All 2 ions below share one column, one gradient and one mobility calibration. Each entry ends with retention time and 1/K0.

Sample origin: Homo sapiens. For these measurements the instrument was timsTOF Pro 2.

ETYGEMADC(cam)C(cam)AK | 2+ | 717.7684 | 15.5 min | 1.048
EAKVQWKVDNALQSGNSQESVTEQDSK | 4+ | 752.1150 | 24.0 min | 0.936